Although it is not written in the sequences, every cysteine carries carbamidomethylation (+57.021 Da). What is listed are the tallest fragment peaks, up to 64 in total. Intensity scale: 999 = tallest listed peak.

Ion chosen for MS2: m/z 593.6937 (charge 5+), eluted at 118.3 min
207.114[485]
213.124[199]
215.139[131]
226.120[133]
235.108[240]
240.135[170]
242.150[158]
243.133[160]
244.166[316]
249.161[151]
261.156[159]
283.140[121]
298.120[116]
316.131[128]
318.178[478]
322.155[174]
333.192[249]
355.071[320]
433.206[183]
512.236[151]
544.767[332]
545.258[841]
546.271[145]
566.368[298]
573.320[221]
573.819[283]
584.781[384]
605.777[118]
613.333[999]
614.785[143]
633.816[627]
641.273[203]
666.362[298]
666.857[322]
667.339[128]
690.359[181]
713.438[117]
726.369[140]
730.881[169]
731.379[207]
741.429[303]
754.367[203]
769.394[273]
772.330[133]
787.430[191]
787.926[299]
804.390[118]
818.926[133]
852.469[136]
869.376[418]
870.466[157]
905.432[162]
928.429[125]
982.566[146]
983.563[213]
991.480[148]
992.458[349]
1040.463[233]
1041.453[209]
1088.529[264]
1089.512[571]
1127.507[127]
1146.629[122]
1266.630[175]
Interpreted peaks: 244.166 [y(2)+ +PK], 613.333 [y(6)+], 741.429 [y(7)+ +K], 982.566 [y(9)+ +LQ], 573.320 [y(10)++ +Y], 666.362 [y(11)++ +W], 730.881 [y(12)++ +E], 787.430 [y(13)++ +L], 1127.507 [b(11)+], 614.785 [b(12)++ +T], 852.469 [y(8)-NH3+], 605.777 [b(12)-H2O++], 283.140 [int. PGQ], 573.819 [y(10)++ iso1], 731.379 [y(12)++ iso1], 787.926 [y(13)++ iso1]
Putative peptide: SSQSIVH[+15.9949]SNGNTYLEWYLQKPGQSPK
Match probability: 0.35
Precursor neutral mass: 2963.432 Da

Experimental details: Peptides were generated by digestion with trypsin. The fragmentation method was HCD, and the measurements were made on Q Exactive HF.